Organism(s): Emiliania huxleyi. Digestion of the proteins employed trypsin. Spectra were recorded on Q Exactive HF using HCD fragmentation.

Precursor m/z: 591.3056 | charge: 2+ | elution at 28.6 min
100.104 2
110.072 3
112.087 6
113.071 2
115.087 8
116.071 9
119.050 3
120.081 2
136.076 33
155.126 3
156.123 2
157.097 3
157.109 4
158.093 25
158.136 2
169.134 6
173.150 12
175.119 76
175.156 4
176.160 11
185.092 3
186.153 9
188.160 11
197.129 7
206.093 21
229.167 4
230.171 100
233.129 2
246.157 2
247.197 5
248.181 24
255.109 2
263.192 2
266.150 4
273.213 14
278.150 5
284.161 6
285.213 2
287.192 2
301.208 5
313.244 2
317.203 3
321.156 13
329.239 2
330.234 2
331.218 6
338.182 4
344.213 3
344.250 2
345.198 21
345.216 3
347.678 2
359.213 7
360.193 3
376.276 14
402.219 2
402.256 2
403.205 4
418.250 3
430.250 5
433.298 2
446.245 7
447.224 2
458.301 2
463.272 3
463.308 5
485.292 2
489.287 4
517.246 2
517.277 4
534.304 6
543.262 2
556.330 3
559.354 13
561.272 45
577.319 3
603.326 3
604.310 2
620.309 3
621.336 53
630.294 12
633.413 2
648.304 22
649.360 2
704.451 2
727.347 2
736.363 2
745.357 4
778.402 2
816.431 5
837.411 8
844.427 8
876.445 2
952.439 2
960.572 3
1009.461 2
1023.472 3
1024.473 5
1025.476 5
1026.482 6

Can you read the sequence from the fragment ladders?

The precursor, m/z 591.3056 with charge state 2+, has neutral mass 1180.597 Da.

y ladder as read from the C-terminus, with water plus a proton (19.018) as the base:
y1 175.119: +156.101 = R
y2 338.182: +163.063 = Y
y4 534.304: +196.122 = possibly P + V
y5 621.336: +87.032 = S
y6 736.363: +115.027 = D
y7 837.411: +101.048 = T
Difference between MH+ and the last y ion: 344.19 = D with the terminal +229.16

b ladder as read from the N-terminus, with a proton (1.007) as the base:
b1 345.198: +344.191 = D with the terminal +229.16
b2 446.245: +101.047 = T
b3 561.272: +115.027 = D
b4 648.304: +87.032 = S
b5 745.357: +97.053 = P
b6 844.427: +99.070 = V
Final b -> MH+ less water: 319.17 = possibly R + Y

The assignment is (tmt)-DTDSPVYR, and calculation gives its mass as 1180.593 Da.

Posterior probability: 0.99
Matched peaks:
y1	175.119
y2	338.182
y4	534.304
y5	621.336
y6	736.363
y7	837.411
b1	345.198
b2	446.245
b3	561.272
b4	648.304
b5	745.357
b6	844.427
y1-H2O	157.109
y1-NH3	158.093
y2-NH3	321.156
y4-NH3	517.277
y5-H2O	603.326
y5-NH3	604.310
b3-H2O	543.262
b4-H2O	630.294
b5-H2O	727.347
a1	317.203
a2	418.250
a4	620.309
a6	816.431
int(SP-CO)	157.097
int(PV-CO)	169.134
int(SP)	185.092
int(PV)	197.129
int(SPV-H2O)	266.150
int(SPV)	284.161
int(PVY)	360.193
int(SPVY)	447.224
imm R-NH3	112.087
imm Y	136.076
intact tag	230.171